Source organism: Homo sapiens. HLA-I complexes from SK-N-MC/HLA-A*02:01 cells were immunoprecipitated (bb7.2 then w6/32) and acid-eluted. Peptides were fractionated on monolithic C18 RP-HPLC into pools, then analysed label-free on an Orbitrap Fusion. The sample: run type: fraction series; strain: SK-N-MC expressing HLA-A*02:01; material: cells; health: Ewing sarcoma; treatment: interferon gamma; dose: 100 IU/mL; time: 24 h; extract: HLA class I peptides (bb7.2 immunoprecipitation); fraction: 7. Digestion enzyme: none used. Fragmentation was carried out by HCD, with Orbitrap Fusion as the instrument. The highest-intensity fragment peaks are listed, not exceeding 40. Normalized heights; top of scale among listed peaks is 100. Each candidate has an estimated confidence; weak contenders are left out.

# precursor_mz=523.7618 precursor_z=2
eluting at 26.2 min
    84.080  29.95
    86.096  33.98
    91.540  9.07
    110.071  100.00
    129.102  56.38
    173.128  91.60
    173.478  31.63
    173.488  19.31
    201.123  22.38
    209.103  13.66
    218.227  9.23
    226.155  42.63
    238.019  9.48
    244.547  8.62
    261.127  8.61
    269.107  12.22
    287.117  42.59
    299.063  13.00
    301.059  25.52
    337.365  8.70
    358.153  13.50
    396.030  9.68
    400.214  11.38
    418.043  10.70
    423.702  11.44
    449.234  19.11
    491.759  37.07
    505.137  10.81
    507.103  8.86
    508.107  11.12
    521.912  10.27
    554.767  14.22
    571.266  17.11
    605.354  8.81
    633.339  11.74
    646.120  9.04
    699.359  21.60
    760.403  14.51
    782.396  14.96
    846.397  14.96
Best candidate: SLM[+15.9949]KNVAHM (confidence 99%)
Modified residues: oxidation on M3
Elemental formula: C43H75N13O13S2
Precursor error: +4.0 ppm
Matched intensity: 60%
Bond coverage: 6 of 8
Observed mass: 1045.509 Da
Order not fixed by the main ion series: S1-L2, N5-V6
Peaks accounted for: 84.080 = imm(K-NH3), 86.096 = imm(L/I), 110.071 = imm(H), 173.128 = a2, 201.123 = b2, 209.103 = internal AH, 261.127 = internal LM[+15.9949], 269.107 = y2-H2O, 287.117 = y2, 358.153 = y3, 423.702 = y7²⁺, 449.234 = b8²⁺, 491.759 = precursor-CH4SO²⁺, 571.266 = y5, 699.359 = y6, 760.403 = b7, 782.396 = y7-CH4SO, 846.397 = y7